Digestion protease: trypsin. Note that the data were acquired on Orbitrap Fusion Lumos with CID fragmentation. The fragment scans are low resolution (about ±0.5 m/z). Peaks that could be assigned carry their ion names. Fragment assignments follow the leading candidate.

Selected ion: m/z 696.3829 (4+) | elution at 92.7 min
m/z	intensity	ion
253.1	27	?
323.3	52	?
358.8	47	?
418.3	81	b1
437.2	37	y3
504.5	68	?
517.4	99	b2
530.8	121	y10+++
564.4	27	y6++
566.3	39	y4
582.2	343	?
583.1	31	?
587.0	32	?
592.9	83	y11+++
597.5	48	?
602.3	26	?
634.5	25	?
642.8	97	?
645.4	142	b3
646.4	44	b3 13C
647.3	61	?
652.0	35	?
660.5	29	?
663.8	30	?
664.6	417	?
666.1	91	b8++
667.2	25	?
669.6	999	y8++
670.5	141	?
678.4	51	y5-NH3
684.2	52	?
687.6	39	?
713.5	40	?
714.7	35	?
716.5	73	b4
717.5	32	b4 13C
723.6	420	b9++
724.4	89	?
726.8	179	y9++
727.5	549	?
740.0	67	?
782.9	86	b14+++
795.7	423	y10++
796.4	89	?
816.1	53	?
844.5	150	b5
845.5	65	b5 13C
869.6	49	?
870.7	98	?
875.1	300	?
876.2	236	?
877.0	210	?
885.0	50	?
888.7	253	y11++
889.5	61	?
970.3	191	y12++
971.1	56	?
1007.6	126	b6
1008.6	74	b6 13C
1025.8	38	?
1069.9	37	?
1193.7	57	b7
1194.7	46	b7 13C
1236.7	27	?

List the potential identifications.
(+304.21)-LVQAQYWHDPIK(+304.21)EEVYR [confident, 99%]

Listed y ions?
y3, y4, y6, y8, y9, y10, y11 and y12.

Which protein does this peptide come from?
Palmitoyl-protein thioesterase 1 (Ppt1, P45479), residues 180 to 196.

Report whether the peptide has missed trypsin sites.
missed=1; after K12.